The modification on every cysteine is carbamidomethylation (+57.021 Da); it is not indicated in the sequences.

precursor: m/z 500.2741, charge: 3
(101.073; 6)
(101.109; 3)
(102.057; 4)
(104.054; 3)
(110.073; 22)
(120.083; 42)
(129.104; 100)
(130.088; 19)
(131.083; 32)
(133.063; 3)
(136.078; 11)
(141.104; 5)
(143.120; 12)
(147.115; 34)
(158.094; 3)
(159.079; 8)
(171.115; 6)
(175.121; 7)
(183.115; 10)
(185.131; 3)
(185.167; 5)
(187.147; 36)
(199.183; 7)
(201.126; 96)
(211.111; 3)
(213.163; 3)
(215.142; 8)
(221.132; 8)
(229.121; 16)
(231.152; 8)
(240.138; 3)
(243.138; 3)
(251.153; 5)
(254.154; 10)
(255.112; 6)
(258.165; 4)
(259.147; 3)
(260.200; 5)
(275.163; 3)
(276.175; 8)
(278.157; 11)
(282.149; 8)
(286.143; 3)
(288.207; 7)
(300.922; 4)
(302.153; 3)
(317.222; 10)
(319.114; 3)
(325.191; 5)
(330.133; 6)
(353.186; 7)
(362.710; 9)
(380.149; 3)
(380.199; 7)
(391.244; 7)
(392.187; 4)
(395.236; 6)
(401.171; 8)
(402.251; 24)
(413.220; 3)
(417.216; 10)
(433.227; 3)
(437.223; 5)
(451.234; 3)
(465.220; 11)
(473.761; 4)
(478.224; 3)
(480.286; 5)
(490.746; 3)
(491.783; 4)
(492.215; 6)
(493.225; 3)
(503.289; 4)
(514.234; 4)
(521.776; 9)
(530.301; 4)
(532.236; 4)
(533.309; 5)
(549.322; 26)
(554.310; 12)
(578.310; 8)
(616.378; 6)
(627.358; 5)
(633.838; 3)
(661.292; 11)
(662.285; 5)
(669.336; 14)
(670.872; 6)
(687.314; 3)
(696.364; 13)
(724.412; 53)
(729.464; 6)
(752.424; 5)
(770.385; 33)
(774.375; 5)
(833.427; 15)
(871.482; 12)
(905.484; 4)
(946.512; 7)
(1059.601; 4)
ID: SAN[-17.0265]IALIHYTDGIK (tentative)
Measured neutral mass: 1497.800 Da
Marked peaks: K immonium at 101.109, H immonium at 110.073, y1-H2O at 129.104, y1-NH3 at 130.088, a2 at 131.083, Y immonium at 136.078, y1 at 147.115, b2 at 159.079, y2 at 260.200, internal AN[-17.0265]I at 282.149, internal DGI at 286.143, y3 at 317.222, internal AN[-17.0265]IA at 353.186, internal YTD at 380.149, internal N[-17.0265]IAL at 395.236, y7++ at 417.216, y8++ at 473.761, y9++ at 530.301, y12++ at 670.872, y6 at 696.364, y7 at 833.427, y8 at 946.512, y9 at 1059.601

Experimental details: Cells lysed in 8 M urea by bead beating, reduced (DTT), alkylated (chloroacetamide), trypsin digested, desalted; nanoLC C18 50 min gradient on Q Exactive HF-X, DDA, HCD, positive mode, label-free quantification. Experimental condition: material: bacterial cells; medium: meat simulation medium; time: exponential growth phase. Proteins were subjected to digestion with trypsin. Peptides were fragmented with HCD and the spectra were recorded on Q Exactive HF-X.